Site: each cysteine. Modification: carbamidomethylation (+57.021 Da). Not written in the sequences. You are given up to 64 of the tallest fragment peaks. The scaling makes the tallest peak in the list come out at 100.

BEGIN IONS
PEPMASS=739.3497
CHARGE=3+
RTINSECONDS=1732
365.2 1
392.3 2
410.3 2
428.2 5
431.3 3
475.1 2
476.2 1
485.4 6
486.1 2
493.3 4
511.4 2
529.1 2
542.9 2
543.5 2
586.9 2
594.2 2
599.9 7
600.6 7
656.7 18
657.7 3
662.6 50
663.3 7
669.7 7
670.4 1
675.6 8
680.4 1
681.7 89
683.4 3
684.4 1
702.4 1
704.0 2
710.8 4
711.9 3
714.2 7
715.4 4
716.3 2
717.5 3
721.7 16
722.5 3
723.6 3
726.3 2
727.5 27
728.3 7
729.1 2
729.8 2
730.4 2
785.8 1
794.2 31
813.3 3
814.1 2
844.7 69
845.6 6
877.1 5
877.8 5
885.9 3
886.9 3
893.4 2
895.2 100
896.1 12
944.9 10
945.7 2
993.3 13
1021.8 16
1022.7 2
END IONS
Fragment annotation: 895.2 y16²⁺; 681.7 y19³⁺; 844.7 y15²⁺; 662.6 y18³⁺; 794.2 y14²⁺; 656.7 y12²⁺ or y18-H2O³⁺; 1021.8 y19²⁺ or b20²⁺; 993.3 y18²⁺; 944.9 y17²⁺; 599.9 y11²⁺; 428.2 b5; 431.3 y4; 410.3 b5-H2O; 542.9 y10²⁺
Likeliest peptide: SSGPVTTCDINDRPLGDANAR
Confidence: 99%
Lower-ranked matches: none found
Modified residues: only the fixed ones
Molecular formula: C88H146N30O35S
Bonds covered: 9 of 20
Precursor neutral mass: 2215.027 Da
Residues the ladder does not order: C8-I10, D12-D17, A18-R21

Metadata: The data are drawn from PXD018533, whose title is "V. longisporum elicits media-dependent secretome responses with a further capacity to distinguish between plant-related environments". Origin (species): Verticillium longisporum. Digestion of the proteins employed trypsin. Instrument: LTQ Orbitrap Velos; fragmentation: CID. Fragment m/z values are accurate only to about 0.5.